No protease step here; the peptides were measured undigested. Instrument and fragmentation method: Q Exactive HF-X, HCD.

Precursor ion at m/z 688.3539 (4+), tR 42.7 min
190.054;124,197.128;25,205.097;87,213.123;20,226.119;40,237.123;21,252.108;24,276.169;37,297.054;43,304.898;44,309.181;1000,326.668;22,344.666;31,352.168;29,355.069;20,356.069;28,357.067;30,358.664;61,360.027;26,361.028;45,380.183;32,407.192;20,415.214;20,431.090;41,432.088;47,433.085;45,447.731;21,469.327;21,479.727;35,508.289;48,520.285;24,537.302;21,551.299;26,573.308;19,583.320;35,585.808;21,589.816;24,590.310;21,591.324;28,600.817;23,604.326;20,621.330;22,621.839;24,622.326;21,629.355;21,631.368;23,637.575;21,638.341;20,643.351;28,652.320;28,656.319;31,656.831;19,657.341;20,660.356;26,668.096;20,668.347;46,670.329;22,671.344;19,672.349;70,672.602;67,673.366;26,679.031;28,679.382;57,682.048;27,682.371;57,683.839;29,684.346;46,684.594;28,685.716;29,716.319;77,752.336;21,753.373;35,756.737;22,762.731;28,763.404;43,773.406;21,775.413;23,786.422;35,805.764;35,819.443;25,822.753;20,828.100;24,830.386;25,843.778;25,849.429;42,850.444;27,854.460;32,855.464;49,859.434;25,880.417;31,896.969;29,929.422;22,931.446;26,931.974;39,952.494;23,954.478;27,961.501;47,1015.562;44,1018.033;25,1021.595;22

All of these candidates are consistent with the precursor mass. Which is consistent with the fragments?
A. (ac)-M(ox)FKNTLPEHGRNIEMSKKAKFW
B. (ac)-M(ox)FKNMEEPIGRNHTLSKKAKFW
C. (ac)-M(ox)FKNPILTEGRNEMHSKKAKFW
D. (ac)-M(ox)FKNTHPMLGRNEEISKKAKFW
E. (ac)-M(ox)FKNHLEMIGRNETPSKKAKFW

The answer is E.

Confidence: near certain, 99%
Fragment assignments: 190.054 (b1+), 205.097 (y1+), 352.168 (y2+), 358.664 (b5++), 479.727 (b7++), 551.299 (y4+), 604.326 (y20++++), 652.320 (b5-CH4SO+), 668.347 (y11++), 672.349 (precursor-CH4SO++++), 672.602 (precursor-CH4SO++++ isotope), 679.031 (y17+++), 679.382 (y5+), 716.319 (b5+), 762.731 (y19+++), 849.429 (b21+++), 854.460 (y21+++), 880.417 (b14++), 896.969 (y15++), 952.494 (y16-H2O++), 961.501 (y16++), 1018.033 (y17++)